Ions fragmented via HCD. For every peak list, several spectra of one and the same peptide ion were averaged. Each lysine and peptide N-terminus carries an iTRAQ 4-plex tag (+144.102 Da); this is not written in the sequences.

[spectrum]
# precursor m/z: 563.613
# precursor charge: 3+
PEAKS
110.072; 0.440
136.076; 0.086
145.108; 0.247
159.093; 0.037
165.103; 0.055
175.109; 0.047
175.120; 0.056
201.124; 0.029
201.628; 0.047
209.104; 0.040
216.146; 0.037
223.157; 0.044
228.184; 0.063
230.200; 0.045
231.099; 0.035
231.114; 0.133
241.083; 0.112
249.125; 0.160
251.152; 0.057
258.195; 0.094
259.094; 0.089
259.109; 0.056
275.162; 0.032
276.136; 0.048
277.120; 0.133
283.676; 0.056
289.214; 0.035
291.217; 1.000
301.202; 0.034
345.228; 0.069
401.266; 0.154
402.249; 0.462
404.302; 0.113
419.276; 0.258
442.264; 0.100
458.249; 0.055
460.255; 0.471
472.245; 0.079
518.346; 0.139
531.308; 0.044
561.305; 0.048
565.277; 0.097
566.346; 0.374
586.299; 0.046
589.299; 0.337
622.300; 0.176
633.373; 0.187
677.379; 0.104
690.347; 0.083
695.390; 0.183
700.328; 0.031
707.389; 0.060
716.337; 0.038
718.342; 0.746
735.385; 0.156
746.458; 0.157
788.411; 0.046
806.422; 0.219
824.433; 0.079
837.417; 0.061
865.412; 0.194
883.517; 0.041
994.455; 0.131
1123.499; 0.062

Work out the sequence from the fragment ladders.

Precursor (3+) at m/z 563.613: neutral mass 1687.817 Da.

y ladder from the C-terminus, baseline water + proton = 19.018:
y1 291.217: +272.199 = K(+144.10)
y2 419.276: +128.059 = Q
y3 566.346: +147.070 = F
y4 695.390: +129.044 = E
y5 824.433: +129.043 = E
Spacing between the final y ion and MH+: 864.39 = a gap, left open

The b series is read from the N-terminus and starts from a proton (1.007):
b1 258.195: +257.188 = L/I with the terminal +144.10
b2 345.228: +87.033 = S
b3 460.255: +115.027 = D
b4 589.299: +129.044 = E
b5 718.342: +129.043 = E
b6 865.412: +147.070 = F
b7 994.455: +129.043 = E
b8 1123.499: +129.044 = E
Final b -> MH+ less water: 547.31 = a gap, left open

The peptide comes out as LSDEEFEEFQK, calculated mass 1687.818 Da. The mass differences alone cannot distinguish L from I.

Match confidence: 99%
Assignments: y1 (291.22); y2 (419.28); y3 (566.35); y3^2 (283.68); y4 (695.39); y5 (824.43); b1 (258.20); b2 (345.23); b3 (460.26); b4 (589.30); b5 (718.34); b6 (865.41); b7 (994.46); b8 (1123.50); y2-H2O (401.27); y2-NH3 (402.25); y2-NH3^2 (201.63); y3-NH3^2 (275.16); y4-H2O (677.38); y5-H2O (806.42); b5-H2O (700.33); a1 (230.20); a4 (561.31); a5 (690.35); a6 (837.42); internal EE-CO (231.10); internal EE-H2O (241.08); internal EF-CO (249.13); internal EE (259.09); internal EF-H2O (259.11); internal FQ (276.14); internal EF (277.12); tag ion (145.11)